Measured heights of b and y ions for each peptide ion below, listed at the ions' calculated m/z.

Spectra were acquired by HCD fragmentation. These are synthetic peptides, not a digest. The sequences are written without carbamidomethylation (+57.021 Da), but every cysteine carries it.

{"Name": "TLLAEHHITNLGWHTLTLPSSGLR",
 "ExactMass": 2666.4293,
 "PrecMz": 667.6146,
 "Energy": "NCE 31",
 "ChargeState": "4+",
 "peak_list": [[175.119, 0.081, "y1"], [215.139, 0.803, "b2"], [288.203, 0.006, "y2"], [308.674, 0.297, "y6^2"], [328.223, 0.089, "b3"], [345.224, 0.033, "y3"], [365.216, 0.012, "y7^2"], [399.260, 0.016, "b4"], [401.714, 0.026, "b7^2"], [415.231, 0.009, "b11^3"], [432.257, 0.082, "y4"], [458.256, 0.021, "b8^2"], [508.780, 0.022, "b9^2"], [519.289, 0.177, "y5"], [522.806, 0.005, "y10^2"], [528.303, 0.008, "b5"], [541.951, 0.030, "b14^3"], [565.801, 0.031, "b10^2"], [575.634, 0.045, "b15^3"], [591.336, 0.146, "y11^2"], [613.328, 0.017, "b16^3"], [616.341, 1.000, "y6"], [622.343, 0.016, "b11^2"], [647.011, 0.016, "b17^3"], [650.854, 0.028, "b12^2"], [665.362, 0.028, "b6"], [668.366, 0.096, "y18^3"], [684.375, 0.018, "y12^2"], [712.886, 0.041, "y13^2"], [714.052, 0.099, "y19^3"], [729.425, 0.171, "y7"], [743.894, 0.011, "b13^2"], [757.066, 0.028, "y20^3"], [769.428, 0.057, "y14^2"], [775.078, 0.120, "b21^3"], [780.745, 0.182, "y21^3"], [802.421, 0.093, "b7"], [812.423, 0.310, "b14^2"], [818.440, 0.522, "y22^3"], [826.449, 0.035, "y15^2"], [830.473, 0.402, "y8"], [831.780, 0.009, "b23^3"], [856.134, 0.030, "y23^3"], [862.947, 0.071, "b15^2"], [876.973, 0.126, "y16^2"], [915.505, 0.020, "b8"], [919.489, 0.037, "b16^2"], [933.515, 0.090, "y17^2"], [943.557, 0.249, "y9"], [970.013, 0.021, "b17^2"], [1002.045, 0.109, "y18^2"], [1016.552, 0.008, "b9"], [1044.605, 0.276, "y10"], [1070.574, 0.015, "y19^2"], [1181.664, 0.063, "y11"], [1243.679, 0.007, "b11"], [1300.701, 0.010, "b12"], [1367.743, 0.007, "y12"], [1424.765, 0.017, "y13"], [1486.780, 0.008, "b13"]]}

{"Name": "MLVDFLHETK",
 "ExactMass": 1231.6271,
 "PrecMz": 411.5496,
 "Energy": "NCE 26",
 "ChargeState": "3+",
 "peak_list": [[147.113, 0.063, "y1"], [245.132, 0.216, "b2"], [248.160, 0.158, "y2"], [257.635, 0.044, "y4^2"], [314.177, 0.017, "y5^2"], [344.200, 0.014, "b3"], [377.203, 0.078, "y3"], [387.711, 0.219, "y6^2"], [445.224, 0.323, "y7^2"], [459.227, 0.011, "b4"], [494.759, 1.000, "y8^2"], [514.262, 0.281, "y4"], [551.301, 0.427, "y9^2"], [606.296, 0.009, "b5"], [627.346, 0.149, "y5"], [774.414, 0.232, "y6"], [889.441, 0.552, "y7"], [988.510, 0.049, "y8"]]}

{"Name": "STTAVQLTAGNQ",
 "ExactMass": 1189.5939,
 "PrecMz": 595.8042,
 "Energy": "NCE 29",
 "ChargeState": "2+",
 "peak_list": [[147.076, 1.000, "y1"], [189.087, 0.112, "b2"], [261.119, 0.239, "y2"], [290.135, 0.075, "b3"], [318.141, 0.208, "y3"], [361.172, 0.386, "b4"], [389.178, 0.248, "y4"], [460.240, 0.210, "b5"], [490.226, 0.346, "y5"], [588.299, 0.088, "b6"], [603.310, 0.224, "y6"], [701.383, 0.077, "b7"], [731.368, 0.152, "y7"], [802.430, 0.054, "b8"], [830.437, 0.040, "y8"], [873.468, 0.055, "b9"], [1044.532, 0.155, "b11"]]}

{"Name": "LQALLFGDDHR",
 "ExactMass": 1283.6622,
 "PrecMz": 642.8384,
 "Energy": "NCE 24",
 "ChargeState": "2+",
 "peak_list": [[175.119, 0.057, "y1"], [242.150, 0.708, "b2"], [312.178, 0.358, "y2"], [313.187, 0.717, "b3"], [373.664, 0.012, "y6^2"], [426.271, 0.389, "b4"], [427.205, 0.075, "y3"], [430.206, 0.018, "y7^2"], [486.749, 0.053, "y8^2"], [522.267, 0.294, "y9^2"], [539.355, 0.181, "b5"], [542.232, 0.048, "y4"], [586.296, 0.175, "y10^2"], [599.253, 0.558, "y5"], [686.424, 0.090, "b6"], [743.445, 0.007, "b7"], [746.322, 1.000, "y6"], [858.472, 0.022, "b8"], [859.406, 0.725, "y7"], [972.490, 0.389, "y8"], [973.499, 0.141, "b9"], [1043.527, 0.912, "y9"], [1110.558, 0.025, "b10"], [1171.585, 0.013, "y10"]]}

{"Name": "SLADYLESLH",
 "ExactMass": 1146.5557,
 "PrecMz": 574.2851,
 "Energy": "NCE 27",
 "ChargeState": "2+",
 "peak_list": [[156.077, 0.638, "y1"], [201.123, 0.641, "b2"], [272.160, 0.167, "b3"], [356.193, 0.131, "y3"], [485.235, 0.157, "y4"], [598.320, 0.417, "y5"], [761.383, 0.300, "y6"], [876.410, 0.598, "y7"], [947.447, 1.000, "y8"]]}

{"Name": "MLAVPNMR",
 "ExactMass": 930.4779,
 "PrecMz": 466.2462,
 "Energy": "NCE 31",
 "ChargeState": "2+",
 "peak_list": [[175.119, 0.044, "y1"], [245.132, 0.329, "b2"], [259.131, 0.039, "y4^2"], [306.159, 0.013, "y2"], [308.665, 0.013, "y5^2"], [316.169, 0.308, "b3"], [415.237, 0.010, "b4"], [420.202, 0.013, "y3"], [517.255, 0.729, "y4"], [616.324, 0.211, "y5"], [687.361, 1.000, "y6"], [800.445, 0.200, "y7"]]}

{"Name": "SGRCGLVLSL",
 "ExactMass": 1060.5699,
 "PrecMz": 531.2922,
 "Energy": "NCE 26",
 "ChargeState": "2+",
 "peak_list": [[132.102, 0.487, "y1"], [219.134, 1.000, "y2"], [332.218, 0.109, "y3"], [365.687, 0.119, "b7^2"], [422.229, 0.185, "b8^2"], [465.745, 0.265, "b9^2"], [631.298, 0.165, "b6"], [730.366, 0.979, "b7"], [843.451, 0.945, "b8"]]}